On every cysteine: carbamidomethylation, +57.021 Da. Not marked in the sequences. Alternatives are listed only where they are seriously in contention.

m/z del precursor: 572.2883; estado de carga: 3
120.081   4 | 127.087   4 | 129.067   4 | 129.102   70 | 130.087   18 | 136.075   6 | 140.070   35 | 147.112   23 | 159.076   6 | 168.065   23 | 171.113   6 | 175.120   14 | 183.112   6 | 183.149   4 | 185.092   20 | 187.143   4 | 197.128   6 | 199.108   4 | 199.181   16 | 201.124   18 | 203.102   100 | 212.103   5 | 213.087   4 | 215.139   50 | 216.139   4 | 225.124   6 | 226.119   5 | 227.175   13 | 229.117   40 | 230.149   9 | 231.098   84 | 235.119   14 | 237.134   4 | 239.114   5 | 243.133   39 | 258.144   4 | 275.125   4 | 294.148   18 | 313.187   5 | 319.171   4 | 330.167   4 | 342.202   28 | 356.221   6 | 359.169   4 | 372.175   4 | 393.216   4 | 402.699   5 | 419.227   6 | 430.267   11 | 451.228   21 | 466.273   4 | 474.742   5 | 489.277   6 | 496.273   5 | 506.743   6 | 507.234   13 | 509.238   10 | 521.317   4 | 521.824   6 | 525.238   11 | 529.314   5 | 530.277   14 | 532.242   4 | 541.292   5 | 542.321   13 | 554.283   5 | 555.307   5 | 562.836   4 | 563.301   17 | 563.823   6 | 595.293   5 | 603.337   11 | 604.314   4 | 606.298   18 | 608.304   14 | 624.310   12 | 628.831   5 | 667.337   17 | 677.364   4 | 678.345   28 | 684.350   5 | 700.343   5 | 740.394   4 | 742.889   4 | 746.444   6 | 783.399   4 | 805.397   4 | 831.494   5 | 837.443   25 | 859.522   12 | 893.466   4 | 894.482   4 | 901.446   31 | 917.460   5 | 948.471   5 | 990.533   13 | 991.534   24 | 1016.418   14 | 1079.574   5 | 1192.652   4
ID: TEVELLEPHHHVM(ox)K
Confidence: 90%
Calculated mass: 1713.8508 Da; Mass error: -4.5 ppm; Bond coverage: 10 of 13; Source protein: Glycogen [starch] synthase (DPMN_010027, A0A9D4N0R5); Organism: Dreissena polymorpha; Residues whose order the peaks leave open: T1-E2, L5-E7
Ion assignments:
ion	m/z
y1	147.11
y2	294.15
y3	393.22
y4	530.28
y5	667.34
y6^2+	402.70
y7	901.45
y7^2+	451.23
y10^2+	628.83
y12^2+	742.89
b2	231.10
b3	330.17
y1-H2O	129.10
y1-NH3	130.09
y2-CH4SO	230.15
y5-CH4SO	603.34
y6-CH4SO	740.39
y7-CH4SO	837.44
y7-CH4SO^2+	419.23
y8-H2O^2+	506.74
y8-NH3^2+	507.23
y9-CH4SO	1079.57
y10-CH4SO	1192.65
y11-H2O^2+	684.35
b2-H2O	213.09
b5-H2O	554.28
b8-H2O	893.47
a2	203.10
int VEL	342.20
int ELL	356.22
int PHH	372.18
int PHHH	509.24
int PHHHV	608.30

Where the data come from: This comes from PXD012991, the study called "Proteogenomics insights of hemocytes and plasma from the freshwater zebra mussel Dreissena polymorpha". Sampled organism(s): Dreissena polymorpha. Digestion of the proteins employed trypsin. Instrument used: Q Exactive.